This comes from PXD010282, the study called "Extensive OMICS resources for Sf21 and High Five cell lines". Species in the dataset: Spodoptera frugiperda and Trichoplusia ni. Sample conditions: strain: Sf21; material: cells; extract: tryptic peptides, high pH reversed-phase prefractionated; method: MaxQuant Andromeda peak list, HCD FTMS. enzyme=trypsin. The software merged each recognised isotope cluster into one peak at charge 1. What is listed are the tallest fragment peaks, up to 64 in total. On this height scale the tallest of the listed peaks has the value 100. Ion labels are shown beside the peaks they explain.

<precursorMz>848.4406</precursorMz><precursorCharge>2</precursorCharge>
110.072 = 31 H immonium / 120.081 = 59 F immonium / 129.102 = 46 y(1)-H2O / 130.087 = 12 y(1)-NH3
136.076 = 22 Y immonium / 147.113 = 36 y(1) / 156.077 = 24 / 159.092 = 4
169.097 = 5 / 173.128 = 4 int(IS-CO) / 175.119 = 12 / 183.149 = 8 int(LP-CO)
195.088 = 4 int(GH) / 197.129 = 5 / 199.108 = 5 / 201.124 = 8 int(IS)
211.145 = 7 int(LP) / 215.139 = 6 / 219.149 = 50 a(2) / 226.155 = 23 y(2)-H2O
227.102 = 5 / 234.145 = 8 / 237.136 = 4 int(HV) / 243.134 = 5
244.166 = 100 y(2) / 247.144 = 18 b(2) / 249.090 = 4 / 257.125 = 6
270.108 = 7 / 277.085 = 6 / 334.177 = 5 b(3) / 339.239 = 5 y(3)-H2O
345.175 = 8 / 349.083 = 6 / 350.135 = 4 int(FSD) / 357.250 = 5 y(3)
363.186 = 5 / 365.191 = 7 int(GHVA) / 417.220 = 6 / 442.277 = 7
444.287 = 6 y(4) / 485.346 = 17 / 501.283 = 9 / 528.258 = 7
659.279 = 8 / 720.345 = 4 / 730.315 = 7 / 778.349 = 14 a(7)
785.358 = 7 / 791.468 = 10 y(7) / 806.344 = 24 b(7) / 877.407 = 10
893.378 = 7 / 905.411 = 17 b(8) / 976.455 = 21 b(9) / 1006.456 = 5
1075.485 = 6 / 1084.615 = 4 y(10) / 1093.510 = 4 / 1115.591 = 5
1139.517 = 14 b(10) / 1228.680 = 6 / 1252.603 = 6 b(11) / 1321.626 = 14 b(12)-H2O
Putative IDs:
* VFSDYGHVAYISLPK [confident, 99%]
Modified residues: none
Molecular formula: C81H118N18O22
Precursor error: -0.1 ppm
Explained intensity: 71%
Backbone bonds with an ion: 11 of 14
Precursor neutral mass: 1694.867 Da
Order taken from the database: V1-F2, D4-Y5, G6-H7